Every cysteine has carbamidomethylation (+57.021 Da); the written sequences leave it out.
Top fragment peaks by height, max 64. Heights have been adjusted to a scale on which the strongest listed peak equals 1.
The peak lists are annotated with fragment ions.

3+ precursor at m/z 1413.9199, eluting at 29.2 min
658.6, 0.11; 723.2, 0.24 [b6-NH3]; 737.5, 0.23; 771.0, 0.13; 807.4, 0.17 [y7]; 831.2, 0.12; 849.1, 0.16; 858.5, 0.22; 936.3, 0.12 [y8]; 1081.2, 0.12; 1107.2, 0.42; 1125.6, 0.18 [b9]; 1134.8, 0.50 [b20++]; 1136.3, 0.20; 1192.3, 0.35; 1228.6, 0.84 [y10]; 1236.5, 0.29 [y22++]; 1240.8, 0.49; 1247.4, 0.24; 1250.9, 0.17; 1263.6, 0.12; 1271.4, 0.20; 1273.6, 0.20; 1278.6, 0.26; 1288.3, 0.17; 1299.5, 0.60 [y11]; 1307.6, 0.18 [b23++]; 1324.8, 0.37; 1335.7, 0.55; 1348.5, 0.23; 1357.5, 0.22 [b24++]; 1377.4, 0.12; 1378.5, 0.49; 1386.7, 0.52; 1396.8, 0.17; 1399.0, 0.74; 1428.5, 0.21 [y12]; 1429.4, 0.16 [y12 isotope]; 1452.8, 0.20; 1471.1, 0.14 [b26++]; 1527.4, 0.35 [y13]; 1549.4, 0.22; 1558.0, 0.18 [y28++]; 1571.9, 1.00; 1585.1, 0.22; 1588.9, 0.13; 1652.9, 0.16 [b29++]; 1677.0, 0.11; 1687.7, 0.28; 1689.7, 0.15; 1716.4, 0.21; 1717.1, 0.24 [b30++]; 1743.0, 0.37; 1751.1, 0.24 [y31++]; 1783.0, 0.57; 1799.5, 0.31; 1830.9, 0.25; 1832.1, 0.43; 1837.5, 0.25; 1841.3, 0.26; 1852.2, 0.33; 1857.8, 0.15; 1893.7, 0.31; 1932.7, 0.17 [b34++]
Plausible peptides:
1) M[Oxidation]YEQTAQEQTAEQQSADQKGDDDVVEAEYEEVSDDDK - very likely, 90%
Mods: oxidation on M1; Elemental formula: C171H259N45O79S; Calculated mass: 4238.7353 Da; Precursor error: +0.6 ppm; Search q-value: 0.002; From protein: Chaperone protein DnaK (dnaK, A0AAC9QTZ0); Stretches of unproven order: M1-A6, Q7-Q9, T10-S15, A16-G20, E28-Y29, E31-D34, D35-K37

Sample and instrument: The sample derives from Eubacterium limosum. Proteolysis: trypsin. The spectra were recorded on Orbitrap Fusion. MS2 resolution: low (0.5 m/z tolerance).